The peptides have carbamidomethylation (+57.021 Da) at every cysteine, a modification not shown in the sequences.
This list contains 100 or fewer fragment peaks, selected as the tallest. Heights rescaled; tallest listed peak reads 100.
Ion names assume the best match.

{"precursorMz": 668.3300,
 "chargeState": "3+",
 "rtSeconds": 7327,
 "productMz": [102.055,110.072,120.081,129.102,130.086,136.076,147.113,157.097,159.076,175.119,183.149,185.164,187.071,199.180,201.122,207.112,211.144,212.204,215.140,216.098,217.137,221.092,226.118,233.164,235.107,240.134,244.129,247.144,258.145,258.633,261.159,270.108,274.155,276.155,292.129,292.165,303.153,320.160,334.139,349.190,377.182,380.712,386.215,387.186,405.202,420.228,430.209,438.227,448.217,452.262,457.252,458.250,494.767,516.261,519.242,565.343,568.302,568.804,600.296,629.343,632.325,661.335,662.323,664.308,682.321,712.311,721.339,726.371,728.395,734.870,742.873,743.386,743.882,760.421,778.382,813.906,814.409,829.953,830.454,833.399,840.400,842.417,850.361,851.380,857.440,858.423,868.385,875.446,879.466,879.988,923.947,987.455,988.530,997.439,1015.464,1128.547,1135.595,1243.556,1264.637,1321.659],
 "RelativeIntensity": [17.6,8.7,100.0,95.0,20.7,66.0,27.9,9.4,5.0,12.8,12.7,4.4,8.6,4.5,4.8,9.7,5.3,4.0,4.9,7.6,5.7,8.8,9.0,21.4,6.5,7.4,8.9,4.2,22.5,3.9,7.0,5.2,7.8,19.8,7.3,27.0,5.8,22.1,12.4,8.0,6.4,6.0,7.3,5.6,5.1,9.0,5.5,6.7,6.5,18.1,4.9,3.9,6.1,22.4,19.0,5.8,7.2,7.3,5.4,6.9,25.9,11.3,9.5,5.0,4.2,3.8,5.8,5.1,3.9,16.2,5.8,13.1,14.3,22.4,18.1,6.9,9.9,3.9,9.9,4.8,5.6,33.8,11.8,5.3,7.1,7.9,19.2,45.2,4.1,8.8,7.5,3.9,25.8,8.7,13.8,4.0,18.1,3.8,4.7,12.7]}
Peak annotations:
* 147.11 = y1 +K
* 276.16 = y2 +E
* 405.20 = y3 +E
* 519.24 = y4 +N
* 632.33 = y5 +L
* 760.42 = y6 +K
* 380.71 = y6^2+
* 875.45 = y7 +D
* 438.23 = y7^2+
* 988.53 = y8 +I
* 494.77 = y8^2+
* 1135.60 = y9 +F
* 568.30 = y9^2+
* 1264.64 = y10 +E
* 1321.66 = y11 +G
* 661.34 = y11^2+
* 734.87 = y12^2+ +F
* 778.38 = y13^2+ +S
* 813.91 = y14^2+ +A
* 842.42 = y15^2+ +G
* 923.95 = y16^2+ +Y
* 157.10 = b1 +(+27.99)-K
* 320.16 = b2 +Y
* 377.18 = b3 +G
* 448.22 = b4 +A
* 682.32 = b6 +SF
* 868.39 = b8 +GE
* 1015.46 = b9 +F
* 1128.55 = b10 +I
* 1243.56 = b11 +D
* 742.87 = b13^2+ +KL
* 130.09 = y1-NH3
* 258.15 = y2-H2O
* 387.19 = y3-H2O
* 743.39 = y6-NH3
* 857.44 = y7-H2O
* 858.42 = y7-NH3
* 833.40 = y15-H2O^2+
* 430.21 = b4-H2O
* 216.10 = b4-NH3^2+
* 664.31 = b6-H2O
* 721.34 = b7-H2O
* 997.44 = b9-H2O
* 129.10 = a1
* 292.17 = a2
* 349.19 = a3
* 987.46 = a9
* 662.32 = prec-H2O^3+
* 159.08 = internal AS
* 187.07 = internal GE
* 207.11 = internal SF-CO
* 221.09 = internal YG
* 233.16 = internal FI-CO
* 235.11 = internal SF
* 244.13 = internal DK
* 261.16 = internal FI
* 292.13 = internal YGA
* 334.14 = internal FGE
* 102.06 = imm(E)
* 120.08 = imm(F)
* 136.08 = imm(Y)
* 568.80 = y9^2+ isotope
* 814.41 = y14^2+ isotope
Putative peptide: (+27.99)-KYGASFGEFIDKLNEEK, highly likely
Modified residues: formylation on the N-terminus
Elemental formula: C91H135N21O30
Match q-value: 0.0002
Organism: Mus musculus
Measured neutral mass: 2001.968 Da

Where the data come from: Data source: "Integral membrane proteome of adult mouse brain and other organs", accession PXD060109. This sample is of Mus musculus origin. Experimental condition: genotype: wild type; material: skeletal muscle; extract: integral membrane fraction (carbonate-extracted); time: adult. Digest: trypsin.